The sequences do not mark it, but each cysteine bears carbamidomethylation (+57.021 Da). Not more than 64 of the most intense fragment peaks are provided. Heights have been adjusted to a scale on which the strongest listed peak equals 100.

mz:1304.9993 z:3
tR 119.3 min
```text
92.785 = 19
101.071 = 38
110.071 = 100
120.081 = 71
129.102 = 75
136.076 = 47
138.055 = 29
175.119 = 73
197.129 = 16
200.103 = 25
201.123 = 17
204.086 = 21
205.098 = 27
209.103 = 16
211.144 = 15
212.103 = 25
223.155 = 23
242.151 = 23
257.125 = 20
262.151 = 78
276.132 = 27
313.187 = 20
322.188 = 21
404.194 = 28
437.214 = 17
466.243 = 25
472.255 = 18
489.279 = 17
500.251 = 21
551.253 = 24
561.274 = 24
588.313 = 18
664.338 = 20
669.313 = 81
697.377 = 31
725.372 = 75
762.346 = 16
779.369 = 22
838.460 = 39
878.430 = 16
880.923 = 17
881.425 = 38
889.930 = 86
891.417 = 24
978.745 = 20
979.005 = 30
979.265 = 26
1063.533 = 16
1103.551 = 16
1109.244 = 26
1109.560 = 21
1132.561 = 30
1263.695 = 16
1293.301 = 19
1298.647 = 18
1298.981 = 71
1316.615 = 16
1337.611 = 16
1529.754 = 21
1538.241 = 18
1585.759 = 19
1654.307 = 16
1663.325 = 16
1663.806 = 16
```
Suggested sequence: FGAQLAHIQALISGIEAQLGDVRADSERQNQEYQR picked at isotope +1 - 85%
Elemental formula: C167H267N53O56 | Monoisotopic mass: 3910.9674 Da | Matched intensity: 60% | Precursor neutral mass: 3911.976 Da (M+1 peak) | Order taken from the database: F1-G2, L5-A6, Q9-D21, V22-R23, A24-D25, S26-E27, R28-E32, Y33-Q34
Peak identities:
```text
92.785 = 19 unknown
101.071 = 38 Imm-Q
110.071 = 100 Imm-H
120.081 = 71 Imm-F
129.102 = 75 unknown
136.076 = 47 Imm-Y
138.055 = 29 unknown
175.119 = 73 y1+
197.129 = 16 unknown
200.103 = 25 int(AQ)
201.123 = 17 int(IS)
204.086 = 21 unknown
205.098 = 27 b2+
209.103 = 16 int(AH)
211.144 = 15 unknown
212.103 = 25 unknown
223.155 = 23 unknown
242.151 = 23 int(QL)
257.125 = 20 int(GAQ)
262.151 = 78 unknown
276.132 = 27 b3+
313.187 = 20 int(AQL)
322.188 = 21 int(LAH)
404.194 = 28 b4+
437.214 = 17 unknown
466.243 = 25 y3+
472.255 = 18 unknown
489.279 = 17 unknown
500.251 = 21 b5-NH3+
551.253 = 24 unknown
561.274 = 24 y8++
588.313 = 18 b6+
664.338 = 20 unknown
669.313 = 81 y10++
697.377 = 31 a7+
725.372 = 75 b7+
762.346 = 16 y12++
779.369 = 22 unknown
838.460 = 39 b8+
878.430 = 16 unknown
880.923 = 17 y14-H2O++
881.425 = 38 y14-NH3++
889.930 = 86 y14++
891.417 = 24 unknown
978.745 = 20 unknown
979.005 = 30 unknown
979.265 = 26 unknown
1063.533 = 16 unknown
1103.551 = 16 unknown
1109.244 = 26 unknown
1109.560 = 21 unknown
1132.561 = 30 unknown
1263.695 = 16 unknown
1293.301 = 19 unknown
1298.647 = 18 parent-H2O+++
1298.981 = 71 parent-NH3+++
1316.615 = 16 y23-NH3++
1337.611 = 16 y10+
1529.754 = 21 unknown
1538.241 = 18 unknown
1585.759 = 19 unknown
1654.307 = 16 y29-NH3++
1663.325 = 16 unknown
1663.806 = 16 unknown
```

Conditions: Sample: Homo sapiens. Digested with trypsin. Fragmentation by HCD.